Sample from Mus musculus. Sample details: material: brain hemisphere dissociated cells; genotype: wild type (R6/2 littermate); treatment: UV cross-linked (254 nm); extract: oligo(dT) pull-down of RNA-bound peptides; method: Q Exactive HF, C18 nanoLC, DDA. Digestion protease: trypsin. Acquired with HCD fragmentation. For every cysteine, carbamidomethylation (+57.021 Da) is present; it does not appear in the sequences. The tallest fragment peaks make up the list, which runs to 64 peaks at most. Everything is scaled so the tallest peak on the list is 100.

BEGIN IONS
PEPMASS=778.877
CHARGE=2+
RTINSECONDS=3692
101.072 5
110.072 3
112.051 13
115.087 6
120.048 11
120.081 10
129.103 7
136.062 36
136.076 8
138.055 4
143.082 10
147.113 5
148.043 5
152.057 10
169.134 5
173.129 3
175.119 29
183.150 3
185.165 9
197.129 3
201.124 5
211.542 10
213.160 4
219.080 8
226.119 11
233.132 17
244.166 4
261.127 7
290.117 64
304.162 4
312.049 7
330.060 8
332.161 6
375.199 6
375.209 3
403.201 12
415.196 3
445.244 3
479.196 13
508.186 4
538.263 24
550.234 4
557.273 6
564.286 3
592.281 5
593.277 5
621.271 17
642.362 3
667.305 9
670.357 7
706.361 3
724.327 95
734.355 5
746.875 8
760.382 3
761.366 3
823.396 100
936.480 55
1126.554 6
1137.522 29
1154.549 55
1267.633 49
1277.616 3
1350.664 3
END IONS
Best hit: AAM[+15.9949]IW[+31.9898]IVGEYAER
Confidence in the match: very likely
Modifications: oxidation on M3 and dioxidation on W5
Formula: C69H105N17O22S
Monoisotopic mass: 1555.7341 Da
Backbone bonds with an ion: 11 of 12
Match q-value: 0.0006
Peak identities:
y1: 175.12
y2: 304.16
y3: 375.20
y4: 538.26
y5: 667.31
y6: 724.33
y7: 823.40
y8: 936.48
y9: 1154.55
y10: 1267.63
b2: 143.08
b3: 290.12
b4: 403.20
b5: 621.27
b6: 734.36
y9-NH3: 1137.52
y11-CH4SO: 1350.66
b3-CH4SO: 226.12
b5-CH4SO: 557.27
b6-CH4SO: 670.36
a2: 115.09
a4: 375.21
a5: 593.28
a6: 706.36
p-CH4SO²⁺: 746.88
internal IV-CO: 185.17
internal IV: 213.16
internal AM[+15.9949]: 219.08
internal M[+15.9949]I-CO: 233.13
internal M[+15.9949]I: 261.13
internal IW[+31.9898]: 332.16
internal IW[+31.9898]I: 445.24
internal M[+15.9949]IW[+31.9898]: 479.20
internal AM[+15.9949]IW[+31.9898]: 550.23
internal M[+15.9949]IW[+31.9898]I: 592.28
Y immonium: 136.08